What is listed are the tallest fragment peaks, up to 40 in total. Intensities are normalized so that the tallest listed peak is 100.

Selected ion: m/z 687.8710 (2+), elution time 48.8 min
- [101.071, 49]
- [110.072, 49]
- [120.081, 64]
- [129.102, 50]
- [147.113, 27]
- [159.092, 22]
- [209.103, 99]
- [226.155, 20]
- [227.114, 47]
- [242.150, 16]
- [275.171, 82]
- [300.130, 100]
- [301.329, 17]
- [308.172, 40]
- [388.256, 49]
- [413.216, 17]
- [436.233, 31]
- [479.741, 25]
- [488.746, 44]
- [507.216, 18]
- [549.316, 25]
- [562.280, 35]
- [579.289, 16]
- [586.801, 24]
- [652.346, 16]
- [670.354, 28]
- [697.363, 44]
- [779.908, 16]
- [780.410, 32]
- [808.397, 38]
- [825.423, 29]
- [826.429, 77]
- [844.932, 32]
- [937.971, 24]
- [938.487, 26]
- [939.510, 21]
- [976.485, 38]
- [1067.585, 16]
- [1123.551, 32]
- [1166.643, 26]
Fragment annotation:
101.071,imm(Q)
110.072,imm(H)
129.102,y1-H2O+
147.113,y1+
209.103,b2+
308.172,b3+
436.233,b4+
549.316,b5+
652.346,y12++
826.429,y8+
939.510,y9+
1067.585,y10+
1166.643,y11+
First choice: AHVQIPEEGPIGK, 0.99
PTMs: none; Chemical formula: C61H99N17O19; Calculated mass: 1373.7303 Da; Error: -2.1 ppm; Cleavages seen: 6 of 12; Species: Mus musculus; Measured neutral mass: 1373.727 Da; Order not shown by the fragments: P6-G12

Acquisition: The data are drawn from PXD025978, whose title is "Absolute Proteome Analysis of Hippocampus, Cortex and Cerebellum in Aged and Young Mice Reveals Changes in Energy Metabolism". This one is from Mus musculus. Conditions of this sample: strain: C57BL/10J; extract: SDS lysate, MED FASP LysC and trypsin digest. Digested with trypsin. Precursors were fragmented using HCD; instrument: Q Exactive HF.